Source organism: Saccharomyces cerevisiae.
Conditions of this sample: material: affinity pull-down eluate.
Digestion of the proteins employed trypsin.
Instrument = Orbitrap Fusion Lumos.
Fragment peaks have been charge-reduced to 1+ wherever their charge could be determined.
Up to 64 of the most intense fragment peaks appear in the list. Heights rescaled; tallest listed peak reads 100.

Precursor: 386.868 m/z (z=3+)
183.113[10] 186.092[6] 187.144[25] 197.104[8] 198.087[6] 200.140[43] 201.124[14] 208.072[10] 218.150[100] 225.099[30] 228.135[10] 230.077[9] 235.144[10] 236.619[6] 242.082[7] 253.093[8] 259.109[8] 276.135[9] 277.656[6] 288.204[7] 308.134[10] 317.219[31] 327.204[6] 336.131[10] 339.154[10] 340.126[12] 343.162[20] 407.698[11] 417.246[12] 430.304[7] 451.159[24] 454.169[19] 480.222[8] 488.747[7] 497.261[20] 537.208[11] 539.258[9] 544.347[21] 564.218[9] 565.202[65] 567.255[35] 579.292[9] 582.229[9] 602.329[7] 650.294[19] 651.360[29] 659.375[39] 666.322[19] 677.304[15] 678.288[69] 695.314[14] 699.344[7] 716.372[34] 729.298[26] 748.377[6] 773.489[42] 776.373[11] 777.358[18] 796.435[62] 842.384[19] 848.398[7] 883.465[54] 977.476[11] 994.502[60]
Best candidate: FQSHDNLVAK 99%
Molecular formula: C51H79N15O16; Calculated monoisotopic mass: 1157.5829 Da; Bonds covered: 7 of 9; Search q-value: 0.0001; Precursor neutral mass: 1157.582 Da
Fragment annotation: 218.150 y_2; 317.219 y_3; 430.304 y_4; 544.347 y_5; 659.375 y_6; 796.435 y_7; 883.465 y_8; 276.135 b_2; 308.134 b_5^2+; 729.298 b_6; 842.384 b_7; 200.140 y_2-H2O; 201.124 y_2-NH3; 994.502 y_9-NH3; 497.261 y_9-H2O^2+; 259.109 b_2-NH3; 327.204 internal-NLV; 340.126 internal-SHD; 343.162 internal-DNL; 454.169 internal-SHDN; 480.222 internal-HDNL